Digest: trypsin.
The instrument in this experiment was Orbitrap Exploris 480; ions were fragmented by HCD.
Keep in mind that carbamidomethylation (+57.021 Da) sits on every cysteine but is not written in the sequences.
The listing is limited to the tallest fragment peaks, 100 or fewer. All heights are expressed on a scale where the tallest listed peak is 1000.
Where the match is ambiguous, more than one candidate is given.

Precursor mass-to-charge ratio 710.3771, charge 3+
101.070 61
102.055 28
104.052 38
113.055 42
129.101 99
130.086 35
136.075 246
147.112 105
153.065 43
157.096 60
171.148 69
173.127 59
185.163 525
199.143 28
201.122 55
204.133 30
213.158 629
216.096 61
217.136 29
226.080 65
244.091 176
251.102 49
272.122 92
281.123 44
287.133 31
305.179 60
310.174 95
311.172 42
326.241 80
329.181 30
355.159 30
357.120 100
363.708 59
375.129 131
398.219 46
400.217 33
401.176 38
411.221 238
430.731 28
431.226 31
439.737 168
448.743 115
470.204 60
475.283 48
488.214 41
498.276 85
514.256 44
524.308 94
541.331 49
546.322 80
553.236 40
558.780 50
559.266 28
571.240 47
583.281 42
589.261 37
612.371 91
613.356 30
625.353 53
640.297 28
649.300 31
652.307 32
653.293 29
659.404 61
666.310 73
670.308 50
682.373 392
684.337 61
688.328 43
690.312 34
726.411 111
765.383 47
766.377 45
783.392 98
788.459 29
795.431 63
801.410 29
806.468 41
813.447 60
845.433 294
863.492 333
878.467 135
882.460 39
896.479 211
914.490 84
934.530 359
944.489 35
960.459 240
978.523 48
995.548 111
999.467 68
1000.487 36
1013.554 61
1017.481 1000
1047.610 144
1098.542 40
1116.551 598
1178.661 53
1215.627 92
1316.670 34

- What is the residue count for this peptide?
  20 amino acid residues.

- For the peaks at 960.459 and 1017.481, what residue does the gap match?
  Gap of 57.022 observed, consistent with residue mass 57.021 for glycine (G).

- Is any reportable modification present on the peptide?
  No modifications to list.

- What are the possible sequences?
  IVISQANSTVVGDYGTITYK (confident)

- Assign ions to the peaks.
  101.070 is immonium Q | 129.101 is y1-H2O | 130.086 is y1-NH3 | 136.075 is immonium Y | 147.112 is y1 | 157.096 is VG internal | 171.148 is VV-CO internal | 173.127 is IS-CO internal | 185.163 is a2 | 199.143 is VV internal | 201.122 is IS internal | 213.158 is b2 | 216.096 is SQ internal | 272.122 is VGD internal | 287.133 is SQA internal | 310.174 is y2 | 311.172 is ISQ-H2O internal | 326.241 is b3 | 329.181 is ISQ internal | 400.217 is ISQA internal | 401.176 is SQAN internal | 411.221 is y3 | 524.308 is y4 | 541.331 is b5 | 558.780 is y10(2+) | 612.371 is b6 | 625.353 is y5 | 682.373 is y6 | 726.411 is b7 | 795.431 is b8-H2O | 813.447 is b8 | 845.433 is y7 | 896.479 is b9-H2O | 914.490 is b9 | 960.459 is y8 | 995.548 is b10-H2O | 999.467 is y9-H2O | 1013.554 is b10 | 1017.481 is y9 | 1098.542 is y10-H2O | 1116.551 is y10 | 1215.627 is y11 | 1316.670 is y12

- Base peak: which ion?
  m/z: 1017.481 | Ion: y9 | Description: the last 9 residues (GDYGTITYK), charge 1+

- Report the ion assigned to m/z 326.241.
  m/z 326.241: b3, the first 3 residues (IVI), charge 1+.

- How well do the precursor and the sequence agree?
  We calculate m/z 710.3757, so the error is +2.0 ppm.

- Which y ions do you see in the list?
  y1, y2, y3, y4, y5, y6, y7, y8, y9, y10, y11 and y12.